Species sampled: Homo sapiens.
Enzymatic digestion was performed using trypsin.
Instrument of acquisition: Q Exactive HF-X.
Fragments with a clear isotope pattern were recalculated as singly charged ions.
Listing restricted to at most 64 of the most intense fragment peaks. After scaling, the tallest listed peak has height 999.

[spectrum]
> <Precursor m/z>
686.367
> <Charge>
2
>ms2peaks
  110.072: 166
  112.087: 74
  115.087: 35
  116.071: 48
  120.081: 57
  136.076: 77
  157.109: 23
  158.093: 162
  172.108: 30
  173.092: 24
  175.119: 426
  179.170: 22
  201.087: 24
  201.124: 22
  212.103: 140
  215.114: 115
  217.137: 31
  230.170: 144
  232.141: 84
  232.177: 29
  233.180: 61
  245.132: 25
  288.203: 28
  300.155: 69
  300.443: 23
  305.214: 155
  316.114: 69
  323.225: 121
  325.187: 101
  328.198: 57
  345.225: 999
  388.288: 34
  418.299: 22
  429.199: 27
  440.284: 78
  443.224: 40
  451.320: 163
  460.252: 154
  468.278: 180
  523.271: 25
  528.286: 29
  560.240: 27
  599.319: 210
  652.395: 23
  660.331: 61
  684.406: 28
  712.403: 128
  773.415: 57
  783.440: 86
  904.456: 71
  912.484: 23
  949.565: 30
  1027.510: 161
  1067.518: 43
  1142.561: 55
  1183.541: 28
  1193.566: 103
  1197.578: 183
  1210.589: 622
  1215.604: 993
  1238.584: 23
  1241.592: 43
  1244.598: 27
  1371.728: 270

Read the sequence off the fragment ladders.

In neutral form, the 2+ precursor at m/z 686.367 has a mass of 1370.719 Da.

Reading the y ions from the C-terminus, with water plus a proton (19.018) as the start:
y1 175.119: +156.101 = R
y2 232.141: +57.022 = G
y3 345.225: +113.084 = L/I
y4 460.252: +115.027 = D
y6 660.331: +200.079 = a gap that may be A + E, or C + P (this step gives no order)
y7 773.415: +113.084 = L/I
y8 904.456: +131.041 = M
MH+ exceeds the last y ion by 467.27, corresponding to Y with the terminal +304.21

From a start of one proton (1.007), the b ions read from the N-terminal end:
b1 468.278: +467.271 = Y with the terminal +304.21
b2 599.319: +131.041 = M
b3 712.403: +113.084 = L/I
b4 783.440: +71.037 = A
b5 912.484: +129.044 = E
b6 1027.510: +115.026 = D
MH+ - H2O - last b ion: 326.21 = a stretch that the mass alone does not identify

(+304.21)-YMIAEDLGR matches; calculated mass 1370.719 Da. These steps cannot tell L from I.

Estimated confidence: confident
Annotation:
mz,ion
112.087,imm. R-NH3
136.076,imm. Y
157.109,y1-H2O+
158.093,y1-NH3+
173.092,int. AE-CO
175.119,y1+
201.087,int. AE
215.114,y2-NH3+
217.137,int. MI-CO
232.141,y2+
245.132,int. MI
305.214,tag ion
316.114,int. AED
328.198,y3-NH3+
345.225,y3+
429.199,int. IAED
440.284,a1+
443.224,y4-NH3+
460.252,y4+
468.278,b1+
599.319,b2+
660.331,y6+
684.406,a3+
712.403,b3+
773.415,y7+
783.440,b4+
904.456,y8+
912.484,b5+
1027.510,b6+
1371.728,prec+